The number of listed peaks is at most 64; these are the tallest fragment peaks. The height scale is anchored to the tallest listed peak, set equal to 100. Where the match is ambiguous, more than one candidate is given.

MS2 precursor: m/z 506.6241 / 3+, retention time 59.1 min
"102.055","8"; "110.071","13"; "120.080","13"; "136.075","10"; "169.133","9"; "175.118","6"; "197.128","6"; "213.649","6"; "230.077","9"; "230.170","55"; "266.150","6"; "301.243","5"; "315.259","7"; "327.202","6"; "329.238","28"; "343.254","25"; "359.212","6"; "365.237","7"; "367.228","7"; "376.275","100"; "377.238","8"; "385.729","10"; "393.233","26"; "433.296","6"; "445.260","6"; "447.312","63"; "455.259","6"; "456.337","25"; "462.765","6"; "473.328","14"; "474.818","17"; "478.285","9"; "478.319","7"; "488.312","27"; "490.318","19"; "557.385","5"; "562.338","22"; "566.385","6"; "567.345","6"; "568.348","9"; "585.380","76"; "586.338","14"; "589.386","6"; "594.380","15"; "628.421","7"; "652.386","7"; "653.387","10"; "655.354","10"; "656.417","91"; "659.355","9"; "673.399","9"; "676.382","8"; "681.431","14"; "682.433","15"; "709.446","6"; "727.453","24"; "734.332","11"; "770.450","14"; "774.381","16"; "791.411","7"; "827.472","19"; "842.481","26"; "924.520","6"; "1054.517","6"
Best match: (tmt)-LLEAADNDAK(tmt)
Probability: 0.99
Calculated monoisotopic mass: 1516.8503 Da; Error: +0.1 ppm; Share of listed intensity explained: 56%; Bond coverage: 9 of 9; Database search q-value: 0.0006; Protein match: Tetraspanin (TSPAN8, A0ABI7WRJ1); Species: Felis catus; Order not fixed by the main ion series: none
Peak identities: 102.055: immonium E; 230.077: int. DN; 230.170: cleaved tag; 315.259: a(1); 343.254: b(1); 376.275: y(1); 447.312: y(2); 456.337: b(2); 557.385: a(3); 562.338: y(3); 585.380: b(3); 628.421: a(4); 656.417: b(4); 659.355: y(4)-NH3; 676.382: y(4); 709.446: b(5)-H2O; 727.453: b(5); 774.381: y(5)-NH3; 791.411: y(5); 842.481: b(6); 1054.517: b(8)-NH3

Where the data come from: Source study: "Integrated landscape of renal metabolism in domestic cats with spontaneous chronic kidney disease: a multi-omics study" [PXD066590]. The sample is from Felis catus. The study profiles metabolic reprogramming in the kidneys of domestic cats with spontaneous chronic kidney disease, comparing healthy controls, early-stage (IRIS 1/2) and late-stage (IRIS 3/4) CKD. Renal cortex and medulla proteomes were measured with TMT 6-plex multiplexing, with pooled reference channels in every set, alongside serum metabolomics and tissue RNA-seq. Experimental condition: material: kidney medulla. Proteins were cut into peptides with trypsin. The data come from Orbitrap Fusion Lumos.